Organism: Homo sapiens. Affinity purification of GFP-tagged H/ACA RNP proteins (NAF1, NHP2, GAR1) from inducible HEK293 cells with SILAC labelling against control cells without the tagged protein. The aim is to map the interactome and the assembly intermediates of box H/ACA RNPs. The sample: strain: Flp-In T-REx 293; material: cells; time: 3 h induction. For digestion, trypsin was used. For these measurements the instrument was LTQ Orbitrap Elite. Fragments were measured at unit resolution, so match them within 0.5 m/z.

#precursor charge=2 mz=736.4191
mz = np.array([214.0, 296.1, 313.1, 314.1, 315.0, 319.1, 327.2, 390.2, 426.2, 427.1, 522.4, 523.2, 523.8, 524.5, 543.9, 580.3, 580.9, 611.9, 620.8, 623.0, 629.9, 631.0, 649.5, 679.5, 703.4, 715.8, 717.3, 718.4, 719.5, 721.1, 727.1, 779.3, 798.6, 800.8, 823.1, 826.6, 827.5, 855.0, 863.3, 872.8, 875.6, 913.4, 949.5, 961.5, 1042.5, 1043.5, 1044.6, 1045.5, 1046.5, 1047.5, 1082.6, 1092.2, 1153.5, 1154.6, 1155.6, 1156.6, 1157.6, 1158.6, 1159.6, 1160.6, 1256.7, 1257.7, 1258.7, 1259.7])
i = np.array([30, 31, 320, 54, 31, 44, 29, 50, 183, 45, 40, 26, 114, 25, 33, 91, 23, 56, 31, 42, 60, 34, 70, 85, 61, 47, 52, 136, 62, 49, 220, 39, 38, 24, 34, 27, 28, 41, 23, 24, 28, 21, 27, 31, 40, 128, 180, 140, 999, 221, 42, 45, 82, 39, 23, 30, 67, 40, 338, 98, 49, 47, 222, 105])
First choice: NVVLPTETEVAPAK(+4), high
Chemical formula: C65H106[2H]4N16O22; Mass error: +0.3 ppm; Share of listed intensity explained: 63%; Protein match: Microtubule-associated protein 4 (MAP4, P27816); Species: Homo sapiens; Order taken from the database: T6-V10, P12-K14
Assignments: 1046.5 y10 | 1159.6 y11 | 313.1 b3 | 1258.7 y12 | 1047.5 y10 iso1 | 727.1 p-H2O++ | 426.2 b4 | 523.8 y10++ | 1259.7 y12 iso1 | 1160.6 y11 iso1 | 580.3 y11++ | 679.5 y13++ | 1153.5 b11 | 629.9 y12++ | 390.2 y4 | 427.1 b4 iso1 | 319.1 y3 | 1082.6 b10 | 1154.6 b11 iso1 | 296.1 b3-NH3 | 214.0 b2 | 949.5 y9 | 523.2 b5